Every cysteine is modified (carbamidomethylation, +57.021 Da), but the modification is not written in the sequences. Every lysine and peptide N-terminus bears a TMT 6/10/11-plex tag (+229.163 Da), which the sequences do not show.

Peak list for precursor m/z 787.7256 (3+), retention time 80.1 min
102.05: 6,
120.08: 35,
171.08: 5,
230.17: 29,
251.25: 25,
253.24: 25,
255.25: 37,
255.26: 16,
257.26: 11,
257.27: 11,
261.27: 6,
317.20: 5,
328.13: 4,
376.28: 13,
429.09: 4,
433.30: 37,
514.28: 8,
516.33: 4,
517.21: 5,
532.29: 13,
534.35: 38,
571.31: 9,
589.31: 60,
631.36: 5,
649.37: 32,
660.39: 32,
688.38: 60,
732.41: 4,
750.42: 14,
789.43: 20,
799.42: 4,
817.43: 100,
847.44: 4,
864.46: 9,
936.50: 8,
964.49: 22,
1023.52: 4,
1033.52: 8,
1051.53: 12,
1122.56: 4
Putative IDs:
#1 SQSGVEFSTSGSNNTDTGK (99%)
Modifications: only the fixed ones | Monoisotopic mass: 2360.1498 Da | Mass error: +2.2 ppm | Intensity explained: 79% | Backbone bonds with an ion: 14 of 18 | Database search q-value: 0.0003
Explained peaks:
imm. E	102.05
imm. F	120.08
whole tag	230.17
b1+	317.20
y1+	376.28
y2+	433.30
b3-H2O+	514.28
y3-H2O+	516.33
b3+	532.29
y3+	534.35
b4-H2O+	571.31
b4+	589.31
y4-H2O+	631.36
y4+	649.37
a5+	660.39
b5+	688.38
y5-H2O+	732.41
y5+	750.42
a6+	789.43
b6-H2O+	799.42
b6+	817.43
y6-NH3+	847.44
y6+	864.46
a7+	936.50
b7+	964.49
b8-H2O+	1033.52
b8+	1051.53
y9+	1122.56

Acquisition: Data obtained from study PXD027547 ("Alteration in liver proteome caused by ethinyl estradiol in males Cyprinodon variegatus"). Taxon: Cyprinodon variegatus. Sample details: run type: fraction series; material: liver; sex: male; TMT mix: 5 ethinyl estradiol 100 ng/L pools and 5 solvent control (DMSO) pools; time: 7 days exposure. The protein sample was treated with trypsin for digestion. MS instrument: LTQ Orbitrap Elite.